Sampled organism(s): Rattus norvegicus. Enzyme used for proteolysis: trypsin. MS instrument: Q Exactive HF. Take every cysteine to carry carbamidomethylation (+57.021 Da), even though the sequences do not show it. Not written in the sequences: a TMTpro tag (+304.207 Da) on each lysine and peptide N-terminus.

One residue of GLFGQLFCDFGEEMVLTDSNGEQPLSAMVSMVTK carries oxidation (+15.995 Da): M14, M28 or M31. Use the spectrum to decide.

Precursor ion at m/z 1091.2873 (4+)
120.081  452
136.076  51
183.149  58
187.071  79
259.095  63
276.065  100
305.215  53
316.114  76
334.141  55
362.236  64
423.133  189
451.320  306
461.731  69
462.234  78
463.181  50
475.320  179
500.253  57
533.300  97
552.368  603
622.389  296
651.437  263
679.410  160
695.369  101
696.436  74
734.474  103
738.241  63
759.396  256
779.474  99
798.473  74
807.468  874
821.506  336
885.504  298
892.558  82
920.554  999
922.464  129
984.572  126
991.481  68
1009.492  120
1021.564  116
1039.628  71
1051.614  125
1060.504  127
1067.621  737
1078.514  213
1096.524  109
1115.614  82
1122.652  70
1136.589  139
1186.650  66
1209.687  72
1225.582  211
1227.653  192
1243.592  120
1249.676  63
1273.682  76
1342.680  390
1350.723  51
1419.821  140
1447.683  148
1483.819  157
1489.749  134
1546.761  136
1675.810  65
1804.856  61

Placement on M31 fits y4 at 798.473, y5 at 885.504 and y6 at 984.572; placement on M28 does not. Putting the modification on M31 matches y5 at 885.504, y6 at 984.572 and y11 at 1483.819; putting it on M14 does not. It sits on M31: GLFGQLFCDFGEEMVLTDSNGEQPLSAMVSM[Oxidation]VTK.

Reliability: 0.99
Assignments:
120.08 → immonium F
187.07 → internal GE
276.07 → internal CD
305.22 → cleaved tag
316.11 → internal GEE
334.14 → internal FGE
362.24 → b1
423.13 → internal FCD
451.32 → y1
463.18 → internal FGEE
475.32 → b2
500.25 → internal PLSAM
552.37 → y2
622.39 → b3
651.44 → y3
679.41 → b4
734.47 → y4-CH4SO
779.47 → a5
798.47 → y4
807.47 → b5
821.51 → y5-CH4SO
885.50 → y5
892.56 → a6
920.55 → b6
984.57 → y6
1039.63 → a7
1051.61 → y7-CH4SO
1067.62 → b7
1115.61 → y7
1122.65 → y8-CH4SO
1186.65 → y8
1209.69 → y9-CH4SO
1227.65 → b8
1273.68 → y9
1342.68 → b9
1419.82 → y11-CH4SO
1483.82 → y11
1489.75 → b10
1546.76 → b11
1675.81 → b12
1804.86 → b13